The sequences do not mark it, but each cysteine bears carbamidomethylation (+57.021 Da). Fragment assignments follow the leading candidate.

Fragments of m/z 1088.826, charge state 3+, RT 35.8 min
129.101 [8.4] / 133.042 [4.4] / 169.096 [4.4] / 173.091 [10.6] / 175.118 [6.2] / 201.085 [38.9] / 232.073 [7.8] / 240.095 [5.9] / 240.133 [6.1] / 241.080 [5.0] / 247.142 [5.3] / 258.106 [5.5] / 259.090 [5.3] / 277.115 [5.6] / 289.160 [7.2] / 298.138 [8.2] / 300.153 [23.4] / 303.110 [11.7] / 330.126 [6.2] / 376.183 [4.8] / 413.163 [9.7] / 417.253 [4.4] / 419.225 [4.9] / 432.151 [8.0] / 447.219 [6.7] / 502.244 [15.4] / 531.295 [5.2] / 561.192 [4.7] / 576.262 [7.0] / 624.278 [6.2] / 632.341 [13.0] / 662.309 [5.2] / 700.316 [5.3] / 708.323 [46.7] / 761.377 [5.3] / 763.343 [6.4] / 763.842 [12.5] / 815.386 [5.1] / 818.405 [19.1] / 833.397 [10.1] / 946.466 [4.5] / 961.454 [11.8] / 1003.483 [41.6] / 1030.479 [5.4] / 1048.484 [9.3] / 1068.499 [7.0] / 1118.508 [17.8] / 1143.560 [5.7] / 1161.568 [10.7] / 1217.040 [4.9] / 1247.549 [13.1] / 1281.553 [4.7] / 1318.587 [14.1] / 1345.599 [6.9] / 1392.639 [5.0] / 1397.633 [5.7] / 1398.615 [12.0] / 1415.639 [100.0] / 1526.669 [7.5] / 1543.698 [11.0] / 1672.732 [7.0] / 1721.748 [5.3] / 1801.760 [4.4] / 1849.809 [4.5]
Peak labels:
| m/z | ion |
|---|---|
| 175.118 | y1 |
| 289.160 | y2 |
| 417.253 | y3 |
| 531.295 | y4 |
| 632.341 | y5 |
| 761.377 | y6 |
| 818.405 | y7 |
| 946.466 | y8 |
| 1003.483 | y9 |
| 502.244 | y9++ |
| 1118.508 | y10 |
| 1247.549 | y11 |
| 624.278 | y11++ |
| 1318.587 | y12 |
| 1415.639 | y13 |
| 708.323 | y13++ |
| 1543.698 | y14 |
| 1672.732 | y15 |
| 201.085 | b2 |
| 300.153 | b3 |
| 447.219 | b4 |
| 576.262 | b5 |
| 833.397 | b7 |
| 961.454 | b8 |
| 1048.484 | b9 |
| 1161.568 | b10 |
| 1392.639 | b12 |
| 1721.748 | b15 |
| 1849.809 | b16 |
| 1397.633 | y13-H2O |
| 1398.615 | y13-NH3 |
| 1526.669 | y14-NH3 |
| 763.343 | y14-H2O++ |
| 763.842 | y14-NH3++ |
| 815.386 | b7-H2O |
| 1030.479 | b9-H2O |
| 1143.560 | b10-H2O |
| 173.091 | a2 |
| 419.225 | a4 |
| 169.096 | internal-PA |
| 232.073 | internal-CA |
| 240.095 | internal-EQ-H2O |
| 241.080 | internal-EE-H2O |
| 247.142 | internal-VF |
| 258.106 | internal-EQ |
| 259.090 | internal-EE |
| 277.115 | internal-FE |
| 298.138 | internal-PAE |
| 303.110 | internal-CAA |
| 330.126 | internal-AEE |
| 376.183 | internal-EVF |
| 413.163 | internal-PAED |
| 432.151 | internal-CAAE |
| 133.042 | imm. C(cam) |
Potential peptides:
1) AEVFEKEQSICAAEEQPAEDGQGETNKNR (confident, 99%)
Chemical formula: C133H210N40O54S; Backbone bonds with an ion: 24 of 28; Protein match: Translocation protein SEC63 homolog (SEC63, Q9UGP8); Order not shown by the fragments: A1-E2, K6-E7, C11-A12, A13-E14

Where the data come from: Biological source: Homo sapiens. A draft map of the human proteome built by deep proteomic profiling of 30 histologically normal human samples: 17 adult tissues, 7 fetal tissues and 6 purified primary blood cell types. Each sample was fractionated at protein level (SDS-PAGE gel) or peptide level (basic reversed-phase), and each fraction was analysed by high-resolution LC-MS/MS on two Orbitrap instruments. Experimental condition: clinical group: histologically normal; time: fetal; material: liver; extract: basic reversed-phase peptide fractionation; method: basic reversed-phase fractionation, LTQ Orbitrap Elite; fraction: 03. Fragmentation mode: HCD.